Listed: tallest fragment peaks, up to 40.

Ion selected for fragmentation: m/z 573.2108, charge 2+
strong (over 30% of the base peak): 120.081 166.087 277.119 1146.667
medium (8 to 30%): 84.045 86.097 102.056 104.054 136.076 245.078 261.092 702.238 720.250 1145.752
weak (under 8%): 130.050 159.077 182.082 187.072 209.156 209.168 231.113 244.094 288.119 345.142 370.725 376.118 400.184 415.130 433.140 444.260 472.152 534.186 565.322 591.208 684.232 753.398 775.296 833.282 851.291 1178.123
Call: TGEGMDEMEF
Conf.: very strong, 99%
Mods: none
Chemical formula: C46H68N10O20S2
Precursor error: +1.5 ppm
Matched intensity: 77%
Precursor neutral mass: 1144.407 Da
Order not fixed by the main ion series: T1-G2, M5-D6
Interpreted peaks: 84.045 = imm(E-H2O), 102.056 = imm(E), 104.054 = imm(M), 120.081 = imm(F), 159.077 = b_2, 166.087 = y_1, 187.072 = GE internal, 244.094 = GEG internal, 245.078 = DE internal, 261.092 = EM internal, 277.119 = y_2-H2O, 288.119 = b_3, 345.142 = b_4, 376.118 = MDE internal, 433.140 = EGMD internal, 591.208 = b_6, 702.238 = b_7-H2O, 720.250 = b_7, 833.282 = b_8-H2O, 851.291 = b_8

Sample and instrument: Material from Homo sapiens was analysed. Experimental condition: material: lung tumor tissue; clinical group: non-small cell lung carcinoma; extract: MHC class I immunoprecipitation (W6/32), eluted peptides. Digestion: none; peptides measured without protease treatment. Mass spectrometer used: orbitrap.